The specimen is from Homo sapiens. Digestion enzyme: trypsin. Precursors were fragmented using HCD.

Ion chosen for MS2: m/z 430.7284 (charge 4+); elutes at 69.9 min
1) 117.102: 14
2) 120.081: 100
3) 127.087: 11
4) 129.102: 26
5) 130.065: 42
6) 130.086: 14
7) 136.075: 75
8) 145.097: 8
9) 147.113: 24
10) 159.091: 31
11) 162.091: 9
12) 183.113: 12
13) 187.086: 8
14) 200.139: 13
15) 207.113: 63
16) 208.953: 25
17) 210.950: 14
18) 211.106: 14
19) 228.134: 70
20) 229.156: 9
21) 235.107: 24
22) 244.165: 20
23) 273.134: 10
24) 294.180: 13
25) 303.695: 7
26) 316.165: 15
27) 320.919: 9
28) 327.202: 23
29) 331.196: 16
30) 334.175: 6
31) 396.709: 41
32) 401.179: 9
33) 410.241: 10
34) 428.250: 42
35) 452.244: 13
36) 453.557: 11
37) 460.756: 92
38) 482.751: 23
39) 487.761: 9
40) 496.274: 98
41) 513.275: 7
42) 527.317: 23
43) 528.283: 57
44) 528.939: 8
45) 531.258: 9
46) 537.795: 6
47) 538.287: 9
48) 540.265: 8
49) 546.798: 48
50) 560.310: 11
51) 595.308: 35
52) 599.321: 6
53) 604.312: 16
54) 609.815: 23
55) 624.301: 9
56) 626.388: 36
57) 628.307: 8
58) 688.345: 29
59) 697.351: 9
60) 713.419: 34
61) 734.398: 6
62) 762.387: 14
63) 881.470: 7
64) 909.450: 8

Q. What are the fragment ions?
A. 147.113 -> y1, 303.695 -> y4^2, 460.756 -> y7^2, 496.274 -> y8^2, 546.798 -> y9^2, 604.312 -> y10^2, 697.351 -> y11^2, 228.134 -> b2, 327.202 -> b3, 628.307 -> b5, 129.102 -> y1-H2O, 130.086 -> y1-NH3, 452.244 -> y7-NH3^2, 487.761 -> y8-NH3^2, 537.795 -> y9-H2O^2, 538.287 -> y9-NH3^2, 595.308 -> y10-H2O^2, 688.345 -> y11-H2O^2, 211.106 -> b2-NH3, 200.139 -> a2, 401.179 -> internal-VWD, 120.081 -> imm(F), 159.091 -> imm(W)

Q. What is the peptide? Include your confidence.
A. VQVWDTAGQERFRK
Estimated probability: 99%
Other candidates: n/a

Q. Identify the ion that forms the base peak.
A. Ion imm(F) is the peak at m/z 120.081: the immonium ion of phenylalanine.

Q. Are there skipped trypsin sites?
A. Count: 2. Location: after R11 and R13.